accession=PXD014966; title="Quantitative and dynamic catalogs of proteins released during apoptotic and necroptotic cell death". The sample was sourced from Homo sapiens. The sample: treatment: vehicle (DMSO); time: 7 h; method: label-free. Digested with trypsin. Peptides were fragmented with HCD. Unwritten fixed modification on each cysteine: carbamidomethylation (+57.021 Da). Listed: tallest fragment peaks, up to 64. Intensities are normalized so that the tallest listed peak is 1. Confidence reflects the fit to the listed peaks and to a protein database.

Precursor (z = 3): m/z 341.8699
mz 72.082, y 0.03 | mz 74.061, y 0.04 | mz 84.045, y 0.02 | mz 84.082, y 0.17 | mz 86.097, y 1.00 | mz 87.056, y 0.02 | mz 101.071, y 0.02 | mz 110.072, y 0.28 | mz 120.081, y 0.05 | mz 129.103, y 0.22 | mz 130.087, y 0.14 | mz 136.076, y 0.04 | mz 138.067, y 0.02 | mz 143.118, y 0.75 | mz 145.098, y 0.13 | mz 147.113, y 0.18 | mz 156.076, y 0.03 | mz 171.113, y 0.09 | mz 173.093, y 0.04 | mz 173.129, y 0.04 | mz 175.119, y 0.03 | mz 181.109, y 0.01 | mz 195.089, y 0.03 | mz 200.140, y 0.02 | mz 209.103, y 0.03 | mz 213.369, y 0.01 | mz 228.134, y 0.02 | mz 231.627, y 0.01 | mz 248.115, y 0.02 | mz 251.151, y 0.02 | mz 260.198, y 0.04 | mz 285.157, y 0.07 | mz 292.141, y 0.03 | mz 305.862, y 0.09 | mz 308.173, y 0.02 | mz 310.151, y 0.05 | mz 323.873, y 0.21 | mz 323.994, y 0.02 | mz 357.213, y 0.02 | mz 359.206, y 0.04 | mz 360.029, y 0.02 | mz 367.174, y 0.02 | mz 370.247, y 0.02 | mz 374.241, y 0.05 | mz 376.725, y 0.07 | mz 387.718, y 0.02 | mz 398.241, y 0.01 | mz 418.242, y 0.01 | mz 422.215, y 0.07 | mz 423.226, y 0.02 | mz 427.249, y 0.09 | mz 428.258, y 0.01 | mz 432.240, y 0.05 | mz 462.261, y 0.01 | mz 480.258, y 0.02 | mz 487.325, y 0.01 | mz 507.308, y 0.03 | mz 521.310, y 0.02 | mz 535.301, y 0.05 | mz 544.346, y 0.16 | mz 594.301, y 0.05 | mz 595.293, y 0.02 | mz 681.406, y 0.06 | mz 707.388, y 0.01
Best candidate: GLTAHGINIK (prob. 99%)
Monoisotopic mass: 1022.5873 Da
Error: +0.6 ppm
Intensity explained: 80%
Bond coverage: 8 of 9
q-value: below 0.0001
Protein: Probable cysteine--tRNA ligase, mitochondrial (CARS2, Q9HA77)
Order taken from the database: G1-L2
Peak labels:
  74.061 y1²⁺
  84.082 immonium K-NH3
  86.097 immonium L/I
  87.056 immonium N
  110.072 immonium H
  129.103 y1-H2O
  130.087 y1-NH3
  143.118 a2
  145.098 int TA-CO
  147.113 y1
  171.113 b2
  173.093 int TA
  181.109 int AH-CO
  195.089 int HG
  200.140 int IN-CO
  209.103 int AH
  228.134 int IN
  231.627 b5-H2O²⁺
  260.198 y2
  285.157 int GIN
  292.141 int TAH-H2O
  308.173 int HGI
  310.151 int TAH
  357.213 y3-NH3
  367.174 int TAHG
  374.241 y3
  376.725 y7²⁺
  398.241 int GINI
  418.242 y8-H2O²⁺
  422.215 int HGIN
  427.249 y8²⁺
  480.258 b5
  487.325 y4
  544.346 y5
  681.406 y6